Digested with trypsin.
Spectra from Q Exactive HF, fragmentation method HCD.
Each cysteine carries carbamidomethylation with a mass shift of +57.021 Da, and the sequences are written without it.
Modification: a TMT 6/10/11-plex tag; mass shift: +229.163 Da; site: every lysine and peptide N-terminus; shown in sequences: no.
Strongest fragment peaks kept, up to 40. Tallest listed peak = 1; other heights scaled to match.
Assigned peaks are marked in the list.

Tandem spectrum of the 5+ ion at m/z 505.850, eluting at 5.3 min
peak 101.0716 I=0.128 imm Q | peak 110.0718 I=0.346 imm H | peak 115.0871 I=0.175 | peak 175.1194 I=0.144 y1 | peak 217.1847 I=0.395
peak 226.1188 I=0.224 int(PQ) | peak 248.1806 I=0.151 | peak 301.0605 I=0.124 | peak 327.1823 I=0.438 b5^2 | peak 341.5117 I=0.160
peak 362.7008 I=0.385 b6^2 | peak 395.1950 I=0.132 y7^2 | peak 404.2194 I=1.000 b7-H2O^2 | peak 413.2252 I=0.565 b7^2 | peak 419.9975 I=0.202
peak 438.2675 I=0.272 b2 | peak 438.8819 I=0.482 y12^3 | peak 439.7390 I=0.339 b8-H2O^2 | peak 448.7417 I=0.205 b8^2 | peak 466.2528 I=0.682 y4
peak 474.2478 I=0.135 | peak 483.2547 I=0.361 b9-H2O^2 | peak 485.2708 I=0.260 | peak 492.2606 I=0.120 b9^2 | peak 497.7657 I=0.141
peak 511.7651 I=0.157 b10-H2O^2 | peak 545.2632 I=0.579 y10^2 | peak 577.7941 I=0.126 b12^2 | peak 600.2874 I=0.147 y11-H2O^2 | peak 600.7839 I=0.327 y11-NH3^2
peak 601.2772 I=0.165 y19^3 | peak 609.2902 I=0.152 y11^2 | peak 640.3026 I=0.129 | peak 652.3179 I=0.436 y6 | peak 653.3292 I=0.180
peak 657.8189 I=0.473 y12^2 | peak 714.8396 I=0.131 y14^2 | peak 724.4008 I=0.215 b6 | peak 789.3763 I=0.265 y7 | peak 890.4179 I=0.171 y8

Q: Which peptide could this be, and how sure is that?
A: {"AHSAGATASGGGGPQAQTHGEPHGR": "near certain, 99%"}